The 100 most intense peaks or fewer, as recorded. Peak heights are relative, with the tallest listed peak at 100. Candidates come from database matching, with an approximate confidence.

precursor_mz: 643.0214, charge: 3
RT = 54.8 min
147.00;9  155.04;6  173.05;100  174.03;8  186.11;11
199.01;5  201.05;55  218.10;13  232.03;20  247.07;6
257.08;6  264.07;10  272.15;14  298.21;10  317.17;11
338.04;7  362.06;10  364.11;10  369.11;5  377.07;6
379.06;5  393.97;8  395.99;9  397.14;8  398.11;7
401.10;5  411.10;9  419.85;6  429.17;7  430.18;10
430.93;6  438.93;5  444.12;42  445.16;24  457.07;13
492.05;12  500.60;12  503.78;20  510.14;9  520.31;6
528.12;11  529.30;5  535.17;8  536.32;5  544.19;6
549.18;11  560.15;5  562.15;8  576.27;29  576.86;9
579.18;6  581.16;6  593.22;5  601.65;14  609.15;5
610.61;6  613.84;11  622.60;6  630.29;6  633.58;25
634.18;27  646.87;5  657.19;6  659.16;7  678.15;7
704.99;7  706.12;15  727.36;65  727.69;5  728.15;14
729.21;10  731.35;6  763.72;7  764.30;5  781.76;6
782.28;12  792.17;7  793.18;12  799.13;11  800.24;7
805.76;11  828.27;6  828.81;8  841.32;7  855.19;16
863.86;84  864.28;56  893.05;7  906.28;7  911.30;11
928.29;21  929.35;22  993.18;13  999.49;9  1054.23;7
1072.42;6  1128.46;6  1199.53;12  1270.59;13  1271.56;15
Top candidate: SIAEQKAAESGKPAEIVAK, probability 99%
Mods: none; Precursor error: +0.1 ppm; Explained intensity: 40%; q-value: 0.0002; Taxon: Cupriavidus necator; Residues whose order the peaks leave open: S1-I2, Q5-K6, S10-G11, A14-E15
Peak annotations: 173.05 -> a2+; 863.86 -> y17++; 727.36 -> y7+; 201.05 -> b2+; 576.27 -> y17+++; 928.29 -> b9+; 272.15 -> b3+; 1270.59 -> y13+; 218.10 -> y2+; 457.07 -> y9++ or b14+++; 782.28 -> b8-NH3+; 1199.53 -> y12+; 317.17 -> y3+; 805.76 -> b16++; 430.18 -> y4+; 364.11 -> y7++; 147.00 -> y1+; 999.49 -> y10+; 828.81 -> y16++; 1128.46 -> y11+; 657.19 -> b6+; 1072.42 -> b11+; 630.29 -> y6+; 401.10 -> b4+

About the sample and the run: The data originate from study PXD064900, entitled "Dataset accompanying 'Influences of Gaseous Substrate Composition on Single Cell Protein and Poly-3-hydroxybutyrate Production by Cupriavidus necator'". Derived from Cupriavidus necator H16. Experimental condition: strain: H16 (ATCC 17699); material: cell pellet; medium: defined minimal medium DSM 55 modified. Digestion enzyme: trypsin. The peptides were measured on Orbitrap Fusion Lumos. MS2 resolution: low (0.5 m/z tolerance).